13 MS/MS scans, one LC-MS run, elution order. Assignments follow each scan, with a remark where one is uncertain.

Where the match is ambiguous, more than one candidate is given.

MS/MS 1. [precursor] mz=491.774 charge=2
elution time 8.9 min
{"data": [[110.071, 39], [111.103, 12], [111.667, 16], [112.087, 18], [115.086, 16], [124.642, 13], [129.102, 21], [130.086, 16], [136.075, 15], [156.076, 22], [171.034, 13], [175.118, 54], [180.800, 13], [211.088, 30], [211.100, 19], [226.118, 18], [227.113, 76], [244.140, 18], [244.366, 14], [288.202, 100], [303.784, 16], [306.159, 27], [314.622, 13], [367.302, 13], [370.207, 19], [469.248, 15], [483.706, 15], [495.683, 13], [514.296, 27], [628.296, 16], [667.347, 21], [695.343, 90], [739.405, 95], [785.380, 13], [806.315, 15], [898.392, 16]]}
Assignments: 175.12 -> y1, 288.20 -> y2, 514.30 -> y4, 739.41 -> y6, 370.21 -> y6²⁺, 244.14 -> b2, 469.25 -> b4, 695.34 -> b6, 227.11 -> b2-NH3, 667.35 -> a6, 226.12 -> internal PQ, 112.09 -> Imm-R-NH3
Candidate sequences:
* SRPQPEIR - fairly confident

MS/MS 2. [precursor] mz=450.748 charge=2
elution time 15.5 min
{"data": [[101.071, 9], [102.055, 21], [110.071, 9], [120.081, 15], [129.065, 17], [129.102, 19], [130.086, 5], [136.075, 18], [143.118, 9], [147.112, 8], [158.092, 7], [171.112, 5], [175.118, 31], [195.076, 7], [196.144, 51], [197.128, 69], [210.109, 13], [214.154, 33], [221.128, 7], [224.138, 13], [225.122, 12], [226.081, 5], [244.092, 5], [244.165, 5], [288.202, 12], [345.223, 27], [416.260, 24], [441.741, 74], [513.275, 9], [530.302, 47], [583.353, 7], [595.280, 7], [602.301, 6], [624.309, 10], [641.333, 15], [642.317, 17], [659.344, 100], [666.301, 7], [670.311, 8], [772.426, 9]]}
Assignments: 175.12 -> y1, 288.20 -> y2, 345.22 -> y3, 416.26 -> y4, 530.30 -> y5, 659.34 -> y6, 772.43 -> y7, 158.09 -> y1-NH3, 513.28 -> y5-NH3, 641.33 -> y6-H2O, 642.32 -> y6-NH3, 224.14 -> b2-H2O, 225.12 -> b2-NH3, 595.28 -> b6-H2O, 101.07 -> a1, 214.15 -> a2, 441.74 -> parent-H2O²⁺, 129.07 -> internal AG, 143.12 -> internal GL-CO, 171.11 -> internal GL, 226.08 -> internal EN-H2O, 244.09 -> internal EN, 102.06 -> Imm-E
Candidate sequences:
* QIENAGLR - confident

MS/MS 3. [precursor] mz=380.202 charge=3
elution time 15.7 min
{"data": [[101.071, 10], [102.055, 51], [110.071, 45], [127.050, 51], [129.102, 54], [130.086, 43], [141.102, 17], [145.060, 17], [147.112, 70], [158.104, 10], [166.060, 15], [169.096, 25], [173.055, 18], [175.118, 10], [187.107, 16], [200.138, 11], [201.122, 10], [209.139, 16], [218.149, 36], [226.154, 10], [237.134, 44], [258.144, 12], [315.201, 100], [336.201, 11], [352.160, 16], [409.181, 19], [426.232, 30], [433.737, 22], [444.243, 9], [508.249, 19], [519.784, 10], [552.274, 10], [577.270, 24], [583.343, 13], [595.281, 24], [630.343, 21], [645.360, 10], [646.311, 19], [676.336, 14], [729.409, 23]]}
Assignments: 147.11 -> y1, 218.15 -> y2, 315.20 -> y3, 158.10 -> y3²⁺, 444.24 -> y4, 630.34 -> y6, 729.41 -> y7, 433.74 -> y8²⁺, 173.06 -> b2, 409.18 -> b4, 508.25 -> b5, 595.28 -> b6, 129.10 -> y1-H2O, 130.09 -> y1-NH3, 200.14 -> y2-H2O, 201.12 -> y2-NH3, 426.23 -> y4-H2O, 577.27 -> b6-H2O, 676.34 -> b7-H2O, 145.06 -> a2, 141.10 -> internal PA-CO, 169.10 -> internal PA, 187.11 -> internal VS, 209.14 -> internal VH-CO, 237.13 -> internal VH, 336.20 -> internal VHV, 352.16 -> internal DVH, 102.06 -> Imm-E, 110.07 -> Imm-H
Candidate sequences:
* GDVHVSVEPAK picked at isotope +1 - confident

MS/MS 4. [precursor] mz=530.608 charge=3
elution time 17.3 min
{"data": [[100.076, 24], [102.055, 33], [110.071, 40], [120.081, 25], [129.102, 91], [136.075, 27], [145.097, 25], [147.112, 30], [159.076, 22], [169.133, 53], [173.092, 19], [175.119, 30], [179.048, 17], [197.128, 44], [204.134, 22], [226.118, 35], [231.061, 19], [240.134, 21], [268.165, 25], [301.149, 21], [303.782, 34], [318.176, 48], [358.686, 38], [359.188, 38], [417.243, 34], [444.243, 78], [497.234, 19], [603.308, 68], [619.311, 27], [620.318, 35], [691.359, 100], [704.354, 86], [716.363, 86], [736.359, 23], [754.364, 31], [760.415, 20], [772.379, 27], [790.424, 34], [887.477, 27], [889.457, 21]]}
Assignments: 147.11 -> y1, 204.13 -> y2, 318.18 -> y3, 417.24 -> y4, 603.31 -> y6, 704.35 -> y7, 772.38 -> b7, 129.10 -> y1-H2O, 301.15 -> y3-NH3, 240.13 -> b2-H2O, 754.36 -> b7-H2O, 102.06 -> a1
Candidate sequences:
* EKPQTSTITGEVNGK picked at isotope +1 - confident

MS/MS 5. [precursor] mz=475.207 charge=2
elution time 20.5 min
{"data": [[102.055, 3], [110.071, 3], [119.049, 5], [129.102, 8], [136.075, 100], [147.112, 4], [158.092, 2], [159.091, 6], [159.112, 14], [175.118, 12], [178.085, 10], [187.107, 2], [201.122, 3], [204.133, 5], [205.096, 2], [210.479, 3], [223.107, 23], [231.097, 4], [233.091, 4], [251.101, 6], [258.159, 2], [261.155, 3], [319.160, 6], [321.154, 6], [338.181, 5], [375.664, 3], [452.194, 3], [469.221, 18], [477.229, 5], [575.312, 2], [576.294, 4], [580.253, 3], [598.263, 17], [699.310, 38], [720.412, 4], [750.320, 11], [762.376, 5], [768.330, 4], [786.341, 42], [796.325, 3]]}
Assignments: 175.12 -> y1, 338.18 -> y2, 469.22 -> y3, 598.26 -> y4, 699.31 -> y5, 786.34 -> y6, 251.10 -> b2, 158.09 -> y1-NH3, 321.15 -> y2-NH3, 452.19 -> y3-NH3, 580.25 -> y4-H2O, 768.33 -> y6-H2O, 233.09 -> b2-H2O, 223.11 -> a2, 231.10 -> internal TE, 102.06 -> Imm-E, 136.08 -> Imm-Y
Candidate sequences:
* YSTEMYR - confident

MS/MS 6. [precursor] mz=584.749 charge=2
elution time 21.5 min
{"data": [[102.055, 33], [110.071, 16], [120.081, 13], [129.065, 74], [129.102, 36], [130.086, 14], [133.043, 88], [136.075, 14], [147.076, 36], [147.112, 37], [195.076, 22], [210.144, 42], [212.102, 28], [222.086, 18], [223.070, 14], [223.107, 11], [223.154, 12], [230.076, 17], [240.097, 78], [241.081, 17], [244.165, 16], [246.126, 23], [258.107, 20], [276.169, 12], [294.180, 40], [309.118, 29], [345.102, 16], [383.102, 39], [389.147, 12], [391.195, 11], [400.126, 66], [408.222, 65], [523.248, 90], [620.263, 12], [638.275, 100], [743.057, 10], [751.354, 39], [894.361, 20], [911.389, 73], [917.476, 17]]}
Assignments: 147.11 -> y1, 294.18 -> y2, 408.22 -> y3, 523.25 -> y4, 638.28 -> y5, 751.35 -> y6, 911.39 -> y7, 258.11 -> b2, 129.10 -> y1-H2O, 130.09 -> y1-NH3, 276.17 -> y2-H2O, 391.20 -> y3-NH3, 620.26 -> y5-H2O, 894.36 -> y7-NH3, 240.10 -> b2-H2O, 241.08 -> b2-NH3, 400.13 -> b3-H2O, 102.06 -> a1, 230.08 -> internal N[Deamidated]N, 345.10 -> internal DN[Deamidated]N, 389.15 -> internal C[Carbamidomethyl]LD, 120.08 -> Imm-F, 133.04 -> Imm-C(cam)
Candidate sequences:
* EQC[Carbamidomethyl]LDN[Deamidated]NFK - fairly confident

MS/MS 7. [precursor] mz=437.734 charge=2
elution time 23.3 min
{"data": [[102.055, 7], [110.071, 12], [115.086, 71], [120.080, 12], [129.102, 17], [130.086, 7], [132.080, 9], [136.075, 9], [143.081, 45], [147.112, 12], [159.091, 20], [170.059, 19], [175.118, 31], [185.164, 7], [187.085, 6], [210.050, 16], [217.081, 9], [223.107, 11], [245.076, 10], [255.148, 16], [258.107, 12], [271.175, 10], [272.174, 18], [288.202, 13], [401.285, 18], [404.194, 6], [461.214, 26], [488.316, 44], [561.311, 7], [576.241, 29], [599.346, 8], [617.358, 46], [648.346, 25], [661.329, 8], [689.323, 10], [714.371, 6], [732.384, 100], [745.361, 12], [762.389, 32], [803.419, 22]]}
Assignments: 175.12 -> y1, 288.20 -> y2, 401.29 -> y3, 488.32 -> y4, 617.36 -> y5, 732.38 -> y6, 803.42 -> y7, 143.08 -> b2, 258.11 -> b3, 271.18 -> y2-NH3, 599.35 -> y5-H2O, 714.37 -> y6-H2O, 115.09 -> a2, 217.08 -> internal ES, 245.08 -> internal DE, 102.06 -> Imm-E
Candidate sequences:
* AADESLLR - confident

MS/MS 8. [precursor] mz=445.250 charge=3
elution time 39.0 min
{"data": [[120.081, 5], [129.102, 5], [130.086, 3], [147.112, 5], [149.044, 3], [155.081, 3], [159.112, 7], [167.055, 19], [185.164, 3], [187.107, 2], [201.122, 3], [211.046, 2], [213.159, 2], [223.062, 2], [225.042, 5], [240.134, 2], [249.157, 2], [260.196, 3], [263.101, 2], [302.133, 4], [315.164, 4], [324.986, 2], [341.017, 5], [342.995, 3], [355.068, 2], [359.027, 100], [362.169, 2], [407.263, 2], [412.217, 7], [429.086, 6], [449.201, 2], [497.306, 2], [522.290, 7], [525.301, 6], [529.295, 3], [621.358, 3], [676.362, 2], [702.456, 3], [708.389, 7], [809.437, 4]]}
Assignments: 147.11 -> y1, 260.20 -> y2, 407.26 -> y3, 522.29 -> y4, 621.36 -> y5, 708.39 -> y6, 809.44 -> y7, 315.16 -> b3, 412.22 -> b4, 525.30 -> b5, 129.10 -> y1-H2O, 130.09 -> y1-NH3, 240.13 -> b2-H2O, 497.31 -> a5, 302.13 -> internal SVD, 362.17 -> internal VDF, 449.20 -> internal SVDF, 120.08 -> Imm-F
Candidate sequences:
* KEGPITSVDFIK - confident

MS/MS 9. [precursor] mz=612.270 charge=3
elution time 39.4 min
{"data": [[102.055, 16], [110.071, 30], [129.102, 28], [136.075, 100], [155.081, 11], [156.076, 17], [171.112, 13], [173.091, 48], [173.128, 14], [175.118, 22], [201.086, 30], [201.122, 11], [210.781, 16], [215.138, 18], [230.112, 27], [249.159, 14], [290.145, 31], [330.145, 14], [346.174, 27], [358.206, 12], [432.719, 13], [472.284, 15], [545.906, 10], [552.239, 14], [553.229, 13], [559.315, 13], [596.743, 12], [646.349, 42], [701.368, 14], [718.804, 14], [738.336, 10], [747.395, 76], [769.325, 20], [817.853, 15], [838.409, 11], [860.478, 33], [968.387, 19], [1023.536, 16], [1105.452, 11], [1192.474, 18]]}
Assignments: 175.12 -> y1, 290.15 -> y2, 552.24 -> y4, 738.34 -> y6, 968.39 -> y8, 1105.45 -> y9, 553.23 -> y9²⁺, 1192.47 -> y10, 596.74 -> y10²⁺, 718.80 -> y12²⁺, 769.33 -> y13²⁺, 817.85 -> y14²⁺, 201.09 -> b2, 173.09 -> a2, 330.15 -> internal PTM, 110.07 -> Imm-H
Candidate sequences:
* AQ[Deamidated]PTMISHDDSVFDDR - fairly confident

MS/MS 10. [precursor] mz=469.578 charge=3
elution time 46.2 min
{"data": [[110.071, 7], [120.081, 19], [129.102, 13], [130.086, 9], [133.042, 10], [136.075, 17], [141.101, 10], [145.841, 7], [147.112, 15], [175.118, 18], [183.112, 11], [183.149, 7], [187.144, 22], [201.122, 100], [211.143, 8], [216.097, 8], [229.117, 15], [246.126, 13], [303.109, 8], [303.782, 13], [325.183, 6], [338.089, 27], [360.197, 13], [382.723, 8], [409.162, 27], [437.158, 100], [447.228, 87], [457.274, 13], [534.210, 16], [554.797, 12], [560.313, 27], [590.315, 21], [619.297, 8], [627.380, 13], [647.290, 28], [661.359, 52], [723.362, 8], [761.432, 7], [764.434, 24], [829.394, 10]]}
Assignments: 175.12 -> y1, 360.20 -> y3, 447.23 -> y4, 560.31 -> y5, 661.36 -> y6, 338.09 -> b3, 437.16 -> b4, 534.21 -> b5, 647.29 -> b6, 829.39 -> b8-H2O, 409.16 -> a4, 619.30 -> a6, 183.11 -> internal VT-H2O, 183.15 -> internal PL-CO, 201.12 -> internal VT, 211.14 -> internal PL, 216.10 -> internal SQ, 110.07 -> Imm-H
Candidate sequences:
* C[Pyro-carbamidomethyl]HGVPLVTISQGR - leaning

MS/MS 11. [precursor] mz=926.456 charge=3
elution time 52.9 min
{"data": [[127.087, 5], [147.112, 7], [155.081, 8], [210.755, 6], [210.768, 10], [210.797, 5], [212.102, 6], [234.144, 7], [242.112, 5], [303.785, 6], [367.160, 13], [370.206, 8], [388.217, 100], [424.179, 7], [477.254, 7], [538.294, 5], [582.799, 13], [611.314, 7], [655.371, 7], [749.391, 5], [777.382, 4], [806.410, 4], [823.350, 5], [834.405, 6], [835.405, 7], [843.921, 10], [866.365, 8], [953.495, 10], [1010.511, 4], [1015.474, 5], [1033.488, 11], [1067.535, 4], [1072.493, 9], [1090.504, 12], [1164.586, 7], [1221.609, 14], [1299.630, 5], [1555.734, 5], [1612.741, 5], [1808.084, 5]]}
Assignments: 147.11 -> y1, 234.14 -> y2, 388.22 -> y4, 655.37 -> y7, 953.50 -> y11, 477.25 -> y11²⁺, 1010.51 -> y12, 1067.54 -> y13, 1164.59 -> y14, 582.80 -> y14²⁺, 1221.61 -> y15, 611.31 -> y15²⁺, 843.92 -> y20²⁺, 155.08 -> b2, 242.11 -> b3, 370.21 -> y4-H2O, 835.41 -> y20-NH3²⁺, 127.09 -> a2, 212.10 -> internal GPG, 367.16 -> internal PPGD
Candidate sequences:
* GPSGPP[Oxidation]GSNGPLGPPGDVGPGGPSGGPGLPGSK - doubtful

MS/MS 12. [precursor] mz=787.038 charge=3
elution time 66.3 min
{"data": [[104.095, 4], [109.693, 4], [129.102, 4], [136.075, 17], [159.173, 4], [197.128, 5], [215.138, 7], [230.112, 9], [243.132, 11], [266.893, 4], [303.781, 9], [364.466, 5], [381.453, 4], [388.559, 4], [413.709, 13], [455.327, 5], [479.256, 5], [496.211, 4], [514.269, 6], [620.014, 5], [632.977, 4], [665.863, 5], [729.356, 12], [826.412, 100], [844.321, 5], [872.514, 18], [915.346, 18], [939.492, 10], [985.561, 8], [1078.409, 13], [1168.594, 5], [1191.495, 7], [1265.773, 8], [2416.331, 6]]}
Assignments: 514.27 -> y5, 729.36 -> y7, 826.41 -> y8, 413.71 -> y8²⁺, 939.49 -> y9, 1168.59 -> y11, 844.32 -> b7, 915.35 -> b8, 1078.41 -> b9, 1191.50 -> b10, 197.13 -> internal IT-H2O, 215.14 -> internal IT, 230.11 -> internal TQ, 136.08 -> Imm-Y
Candidate sequences:
* MN[Deamidated]GYYDVAYITQIPSQAGNPR - leaning

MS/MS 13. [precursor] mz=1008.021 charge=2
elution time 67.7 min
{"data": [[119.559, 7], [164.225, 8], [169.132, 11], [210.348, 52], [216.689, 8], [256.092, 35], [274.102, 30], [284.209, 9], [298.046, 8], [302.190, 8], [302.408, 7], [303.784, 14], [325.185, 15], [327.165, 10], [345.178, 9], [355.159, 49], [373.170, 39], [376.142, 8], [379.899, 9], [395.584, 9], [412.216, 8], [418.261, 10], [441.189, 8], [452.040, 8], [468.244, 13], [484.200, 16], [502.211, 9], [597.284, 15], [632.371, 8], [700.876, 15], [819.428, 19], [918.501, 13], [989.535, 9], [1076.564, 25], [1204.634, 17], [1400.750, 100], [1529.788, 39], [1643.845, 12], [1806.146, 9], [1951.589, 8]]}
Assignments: 418.26 -> y4, 819.43 -> y7, 918.50 -> y8, 989.54 -> y9, 1076.56 -> y10, 1204.63 -> y11, 1400.75 -> y13, 700.88 -> y13²⁺, 1529.79 -> y14, 274.10 -> b3, 373.17 -> b4, 256.09 -> b3-H2O, 355.16 -> b4-H2O, 468.24 -> b5-H2O, 597.28 -> b6-H2O, 325.19 -> internal PVQ, 412.22 -> internal PVQS
Candidate sequences:
* DGTVIEPVQSAVTNWSIAK - leaning

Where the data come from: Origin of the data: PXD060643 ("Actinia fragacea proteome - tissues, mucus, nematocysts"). The sample derives from Actinia fragacea. Conditions of this sample: extract: SDT buffer protein extract, trypsin digest. Digestion of the proteins employed trypsin. The fragmentation method was HCD, and the measurements were made on Q Exactive HF.